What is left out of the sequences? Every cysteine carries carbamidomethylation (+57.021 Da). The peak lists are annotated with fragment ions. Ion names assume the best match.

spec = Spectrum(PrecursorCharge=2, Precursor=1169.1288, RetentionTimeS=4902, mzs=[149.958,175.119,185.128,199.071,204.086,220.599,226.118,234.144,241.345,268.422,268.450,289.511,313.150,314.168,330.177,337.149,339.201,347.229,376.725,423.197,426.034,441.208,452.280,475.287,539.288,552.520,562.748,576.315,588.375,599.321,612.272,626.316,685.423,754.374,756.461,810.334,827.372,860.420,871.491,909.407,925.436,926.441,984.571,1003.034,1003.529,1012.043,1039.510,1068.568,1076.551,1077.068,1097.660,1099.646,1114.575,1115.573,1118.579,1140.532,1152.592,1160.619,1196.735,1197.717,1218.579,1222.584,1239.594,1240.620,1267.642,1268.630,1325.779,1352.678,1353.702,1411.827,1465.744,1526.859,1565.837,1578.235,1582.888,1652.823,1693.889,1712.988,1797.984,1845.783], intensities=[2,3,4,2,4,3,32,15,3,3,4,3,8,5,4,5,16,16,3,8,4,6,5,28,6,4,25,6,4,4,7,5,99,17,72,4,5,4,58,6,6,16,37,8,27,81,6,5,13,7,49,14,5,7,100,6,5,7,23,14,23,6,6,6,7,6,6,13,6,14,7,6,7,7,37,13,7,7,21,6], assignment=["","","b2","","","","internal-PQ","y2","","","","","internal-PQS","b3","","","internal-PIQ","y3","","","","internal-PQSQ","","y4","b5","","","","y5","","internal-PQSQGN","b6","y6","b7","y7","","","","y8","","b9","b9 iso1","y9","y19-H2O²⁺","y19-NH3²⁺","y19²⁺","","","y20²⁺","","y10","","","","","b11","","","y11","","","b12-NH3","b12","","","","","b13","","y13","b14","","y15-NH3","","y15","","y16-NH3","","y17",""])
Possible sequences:
- LAEPQSQGNSQVLLDAPIQLSK via the M+1 peak (prob. 90%)
PTMs: none | Molecular formula: C101H170N28O35 | Explained intensity: 68% | Backbone bonds with an ion: 16 of 21 | Protein: ATP-binding cassette sub-family F member 3 (ABCF3, Q9NUQ8) | Taxon: Homo sapiens | Order not shown by the fragments: L1-A2, P4-Q5, G8-N9, S10-Q11, S21-K22

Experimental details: The origin of the sample is Homo sapiens. Recorded for this sample: strain: NB4; material: cells; medium: RPMI-1640; method: label-free nanoLC-MS/MS, Q Exactive, Top10 HCD. The proteins were cleaved with trypsin. Frag. method: HCD.